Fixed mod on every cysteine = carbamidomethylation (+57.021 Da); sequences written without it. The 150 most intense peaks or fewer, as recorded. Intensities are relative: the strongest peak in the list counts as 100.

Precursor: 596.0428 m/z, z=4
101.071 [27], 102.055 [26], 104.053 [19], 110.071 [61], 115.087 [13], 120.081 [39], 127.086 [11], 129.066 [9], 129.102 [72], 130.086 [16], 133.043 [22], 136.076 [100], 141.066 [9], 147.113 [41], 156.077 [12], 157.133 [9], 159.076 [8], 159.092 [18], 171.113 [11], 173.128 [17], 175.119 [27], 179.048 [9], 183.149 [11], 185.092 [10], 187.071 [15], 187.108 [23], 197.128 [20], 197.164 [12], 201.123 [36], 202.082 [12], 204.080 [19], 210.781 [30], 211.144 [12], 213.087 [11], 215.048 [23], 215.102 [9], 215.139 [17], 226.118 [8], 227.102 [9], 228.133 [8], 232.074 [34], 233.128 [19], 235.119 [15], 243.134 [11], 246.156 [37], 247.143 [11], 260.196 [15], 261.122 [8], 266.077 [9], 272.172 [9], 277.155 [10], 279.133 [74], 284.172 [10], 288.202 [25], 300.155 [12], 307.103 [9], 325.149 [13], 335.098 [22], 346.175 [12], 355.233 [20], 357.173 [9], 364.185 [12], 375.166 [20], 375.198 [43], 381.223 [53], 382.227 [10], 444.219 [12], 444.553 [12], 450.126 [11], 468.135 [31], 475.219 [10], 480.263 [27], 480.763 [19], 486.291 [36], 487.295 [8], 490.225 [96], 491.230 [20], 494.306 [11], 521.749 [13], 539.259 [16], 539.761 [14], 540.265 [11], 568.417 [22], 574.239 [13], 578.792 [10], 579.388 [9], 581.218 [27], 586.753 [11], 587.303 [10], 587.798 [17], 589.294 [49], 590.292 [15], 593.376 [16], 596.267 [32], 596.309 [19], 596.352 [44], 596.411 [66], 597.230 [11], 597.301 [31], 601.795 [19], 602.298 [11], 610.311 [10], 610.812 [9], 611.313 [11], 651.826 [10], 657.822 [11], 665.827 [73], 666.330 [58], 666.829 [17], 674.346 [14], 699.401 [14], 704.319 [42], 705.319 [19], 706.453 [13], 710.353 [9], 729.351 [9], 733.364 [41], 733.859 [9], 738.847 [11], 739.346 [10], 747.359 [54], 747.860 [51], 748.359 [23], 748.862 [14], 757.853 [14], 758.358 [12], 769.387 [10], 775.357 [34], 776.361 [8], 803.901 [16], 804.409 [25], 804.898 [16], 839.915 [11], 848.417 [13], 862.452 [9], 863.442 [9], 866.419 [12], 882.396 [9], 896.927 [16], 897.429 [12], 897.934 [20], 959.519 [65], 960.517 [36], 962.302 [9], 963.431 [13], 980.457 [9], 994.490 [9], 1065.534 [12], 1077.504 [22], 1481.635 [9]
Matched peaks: 175.12 -> y1 +R | 246.16 -> y2 +A | 375.20 -> y3 +E | 490.23 -> y4 +D | 589.29 -> y5 +V | 704.32 -> y6 +D | 775.36 -> y7 +A | 994.49 -> b9 | 1065.53 -> b10 +A | 601.80 -> b11^2 +H | 665.83 -> b12^2 +Q | 444.22 -> b12^3 | 747.36 -> b13^2 +Y | 803.90 -> b14^2 +L | 896.93 -> b16^2 +AD | 325.15 -> b6-NH3^2 | 848.42 -> b8-H2O | 738.85 -> b13-NH3^2 | 300.16 -> int LAD | 101.07 -> Imm-Q | 102.06 -> Imm-E | 110.07 -> Imm-H | 136.08 -> Imm-Y | 444.55 -> b12^3 M+1 | 491.23 -> y4 M+1 | 590.29 -> y5 M+1 | 602.30 -> b11^2 M+1 | 666.33 -> b12^2 M+1 | 666.83 -> b12^2 M+2 | 705.32 -> y6 M+1 | 739.35 -> b13-NH3^2 M+1 | 747.86 -> b13^2 M+1 | 748.36 -> b13^2 M+2 | 748.86 -> b13^2 M+3 | 776.36 -> y7 M+1 | 804.41 -> b14^2 M+1 | 897.43 -> b16^2 M+1 | 897.93 -> b16^2 M+2
Best match: KGHLDDSLQAHQYLADVDEAR [99%]
Modified residues: none
Chemical formula: C101H157N31O36
Calculated monoisotopic mass: 2380.1408 Da
Intensity explained: 36%
Backbone bonds with an ion: 12 of 20
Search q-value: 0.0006
Neutral mass: 2380.142 Da

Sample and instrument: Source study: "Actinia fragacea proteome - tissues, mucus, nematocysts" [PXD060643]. Biological source: Actinia fragacea. The sample: extract: SDT buffer protein extract, trypsin digest. Digestion enzyme: trypsin. Instrument: Q Exactive HF.